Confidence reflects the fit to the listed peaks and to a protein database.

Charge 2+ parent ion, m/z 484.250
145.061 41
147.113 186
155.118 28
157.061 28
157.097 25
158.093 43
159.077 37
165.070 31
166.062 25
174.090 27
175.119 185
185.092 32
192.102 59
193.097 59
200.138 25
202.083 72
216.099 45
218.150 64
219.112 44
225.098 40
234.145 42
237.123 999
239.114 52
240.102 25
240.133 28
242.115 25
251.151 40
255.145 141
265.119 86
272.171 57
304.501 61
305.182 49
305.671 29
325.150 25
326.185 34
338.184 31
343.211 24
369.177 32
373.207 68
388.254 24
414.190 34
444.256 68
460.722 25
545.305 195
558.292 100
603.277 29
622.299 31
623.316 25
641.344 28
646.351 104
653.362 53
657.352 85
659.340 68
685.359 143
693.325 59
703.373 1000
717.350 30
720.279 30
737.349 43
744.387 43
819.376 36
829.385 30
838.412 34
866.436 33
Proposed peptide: TYGTTTAPR (fairly high)
Modified residues: none; Elemental formula: C41H66N12O15; Theoretical neutral mass: 966.4771 Da; Matched intensity: 59%; Backbone bonds with an ion: 8 of 8; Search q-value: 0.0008; Source protein: 182 kDa tankyrase-1-binding protein (TNKS1BP1, Q9C0C2); Protein positions: 201-209; Measured neutral mass: 966.485 Da; Residues whose order the peaks leave open: none
Assigned peaks: 175.119 -> y1; 272.171 -> y2; 343.211 -> y3; 444.256 -> y4; 545.305 -> y5; 646.351 -> y6; 703.373 -> y7; 866.436 -> y8; 265.119 -> b2; 158.093 -> y1-NH3; 255.145 -> y2-NH3; 326.185 -> y3-NH3; 685.359 -> y7-H2O; 237.123 -> a2; 159.077 -> GT internal

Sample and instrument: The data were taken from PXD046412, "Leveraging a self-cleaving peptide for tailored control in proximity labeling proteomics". Sample from Homo sapiens. The proteins underwent trypsin digestion. Run on Q Exactive HF. Fragment m/z values are singly charged equivalents where a charge could be assigned, and as recorded otherwise.